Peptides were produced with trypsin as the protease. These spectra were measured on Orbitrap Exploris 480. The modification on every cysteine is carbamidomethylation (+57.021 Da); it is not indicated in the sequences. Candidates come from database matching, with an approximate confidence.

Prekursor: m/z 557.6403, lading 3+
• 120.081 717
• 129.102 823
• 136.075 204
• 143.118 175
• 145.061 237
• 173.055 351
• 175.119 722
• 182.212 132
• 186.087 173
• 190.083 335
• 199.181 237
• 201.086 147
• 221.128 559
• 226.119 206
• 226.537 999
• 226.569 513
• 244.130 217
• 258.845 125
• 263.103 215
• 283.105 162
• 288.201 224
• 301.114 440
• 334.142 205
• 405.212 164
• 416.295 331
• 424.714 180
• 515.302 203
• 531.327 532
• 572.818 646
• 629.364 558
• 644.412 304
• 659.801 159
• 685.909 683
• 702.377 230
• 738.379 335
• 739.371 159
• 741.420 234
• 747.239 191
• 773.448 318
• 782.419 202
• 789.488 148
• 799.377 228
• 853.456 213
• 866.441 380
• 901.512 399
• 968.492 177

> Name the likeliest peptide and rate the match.
DGQLLDKQEIDKIR (prob. 99%)

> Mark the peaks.
175.12  y1
685.91  y11²⁺
572.82  y9²⁺
629.36  y10²⁺
531.33  y4
301.11  b3
901.51  y7
173.06  b2
416.30  y3
773.45  y6
644.41  y5
145.06  a2
741.42  y12-NH3²⁺
288.20  y2
244.13  int. DK
515.30  y8²⁺
186.09  int. GQ
283.11  b3-H2O

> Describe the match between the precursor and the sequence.
Calculated m/z: 557.6406; error: -0.5 ppm.

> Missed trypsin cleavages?
2 altogether: after K7 and K12.

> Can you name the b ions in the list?
b2 and b3.

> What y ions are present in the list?
y1, y2, y3, y4, y5, y6, y7, y8, y9, y10 and y11.